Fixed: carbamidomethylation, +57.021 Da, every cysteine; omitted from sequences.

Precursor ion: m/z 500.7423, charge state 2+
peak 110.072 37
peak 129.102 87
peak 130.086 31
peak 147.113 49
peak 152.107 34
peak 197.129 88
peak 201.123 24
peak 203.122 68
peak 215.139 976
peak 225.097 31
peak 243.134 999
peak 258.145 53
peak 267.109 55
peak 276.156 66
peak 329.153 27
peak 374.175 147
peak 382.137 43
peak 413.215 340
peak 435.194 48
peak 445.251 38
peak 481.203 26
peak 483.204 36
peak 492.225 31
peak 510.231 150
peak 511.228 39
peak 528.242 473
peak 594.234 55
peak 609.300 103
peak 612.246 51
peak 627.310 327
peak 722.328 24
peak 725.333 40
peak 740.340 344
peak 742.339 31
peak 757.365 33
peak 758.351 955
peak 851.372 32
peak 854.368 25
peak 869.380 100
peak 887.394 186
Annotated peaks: 147.113 is y1 +K; 276.156 is y2 +E; 413.215 is y3 +H; 528.242 is y4 +N[Deamidated]; 627.310 is y5 +V; 758.351 is y6 +M; 887.394 is y7 +E; 243.134 is b2 +LE; 374.175 is b3 +M; 725.333 is b6 +VN[Deamidated]H; 854.368 is b7 +E; 129.102 is y1-H2O; 130.086 is y1-NH3; 258.145 is y2-H2O; 510.231 is y4-H2O; 609.300 is y5-H2O; 740.340 is y6-H2O; 869.380 is y7-H2O; 435.194 is y7-H2O^2+; 215.139 is a2; 492.225 is precursor-NH3^2+; 267.109 is int HE; 382.137 is int N[Deamidated]HE; 481.203 is int VN[Deamidated]HE; 483.204 is int MVN[Deamidated]H; 110.072 is immonium H
Rank 1: LEMVN[Deamidated]HEK, 0.99
PTMs: deamidation on N5 | Calculated mass: 999.4695 Da | Precursor error: +0.5 ppm | Intensity explained: 91% | Cleavages seen: 7 of 7 | Measured neutral mass: 999.470 Da | Order taken from the database: none

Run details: The sample under study is from Homo sapiens. How were the ions fragmented? By HCD.